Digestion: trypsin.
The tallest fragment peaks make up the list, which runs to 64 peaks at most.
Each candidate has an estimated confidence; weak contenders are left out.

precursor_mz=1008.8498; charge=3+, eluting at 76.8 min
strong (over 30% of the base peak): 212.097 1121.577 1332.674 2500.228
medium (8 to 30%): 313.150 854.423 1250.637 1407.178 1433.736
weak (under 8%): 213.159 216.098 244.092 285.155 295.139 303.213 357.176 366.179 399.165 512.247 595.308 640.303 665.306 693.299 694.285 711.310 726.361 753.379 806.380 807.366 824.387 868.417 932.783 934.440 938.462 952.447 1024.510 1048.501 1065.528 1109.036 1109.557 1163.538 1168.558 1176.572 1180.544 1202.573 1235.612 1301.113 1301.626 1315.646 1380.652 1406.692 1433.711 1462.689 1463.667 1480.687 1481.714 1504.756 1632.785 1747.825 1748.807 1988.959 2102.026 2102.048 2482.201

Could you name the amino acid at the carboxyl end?
R, that is, arginine.

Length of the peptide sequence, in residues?
Peptide length = 26 residues.

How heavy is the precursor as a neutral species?
M = (m/z − 1.00728) × 3 = 3023.528 Da.

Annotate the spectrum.
m/z 303.213: y2
m/z 726.361: y5
m/z 854.423: y6
m/z 1024.510: y8
m/z 1121.577: y9
m/z 1235.612: y10
m/z 1332.674: y11
m/z 1433.711: y12
m/z 1504.756: y13
m/z 1632.785: y14
m/z 1747.825: y15
m/z 1988.959: y17
m/z 2102.048: y18
m/z 1109.036: y19++
m/z 2500.228: y21
m/z 1250.637: y21++
m/z 1406.692: y24++
m/z 213.159: b2
m/z 1315.646: y11-NH3
m/z 2482.201: y21-H2O
m/z 216.098: internal NT
m/z 244.092: internal DQ
m/z 295.139: internal PNT-H2O
m/z 313.150: internal PNT
m/z 357.176: internal DIQ
m/z 366.179: internal PNPG
m/z 399.165: internal PWD
m/z 512.247: internal PWDI
m/z 640.303: internal PWDIQ
m/z 711.310: internal PNTPWD

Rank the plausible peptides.
VLPNTPWDIQLDQATPNPGIQMYEKR
Confidence: 0.99
Lower-ranked matches: none in contention

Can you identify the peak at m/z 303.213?
At m/z 303.213: y2, corresponding to the last 2 residues (KR), charge 1+.

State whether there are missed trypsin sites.
Yes, 1: after K25.